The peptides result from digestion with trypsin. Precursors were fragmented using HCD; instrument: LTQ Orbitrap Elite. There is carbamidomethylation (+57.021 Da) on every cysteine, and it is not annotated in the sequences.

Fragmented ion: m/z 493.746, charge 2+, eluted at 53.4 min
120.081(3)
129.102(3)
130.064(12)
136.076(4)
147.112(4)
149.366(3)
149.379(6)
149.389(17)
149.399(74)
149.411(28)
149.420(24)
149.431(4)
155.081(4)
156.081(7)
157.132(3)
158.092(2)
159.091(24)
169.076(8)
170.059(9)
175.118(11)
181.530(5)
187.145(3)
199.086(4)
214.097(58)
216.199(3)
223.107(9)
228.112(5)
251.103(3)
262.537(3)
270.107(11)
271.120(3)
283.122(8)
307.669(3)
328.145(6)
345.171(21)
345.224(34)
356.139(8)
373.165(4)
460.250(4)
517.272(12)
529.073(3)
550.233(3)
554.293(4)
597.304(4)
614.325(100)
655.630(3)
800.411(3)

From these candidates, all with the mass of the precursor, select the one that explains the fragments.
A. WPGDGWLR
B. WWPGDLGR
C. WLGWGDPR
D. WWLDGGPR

The peptide is WWPGDLGR (B). The b and y ion matches total 2 for A, 8 for B, 2 for C and 5 for D.

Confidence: 99%
Ions assigned: y1 (175.118), y3 (345.224), y4 (460.250), y5 (517.272), y6 (614.325), y6^2 (307.669), y7 (800.411), b2 (373.165), y1-NH3 (158.092), y6-NH3 (597.304), a2 (345.171), int(PGD) (270.107), imm W (159.091)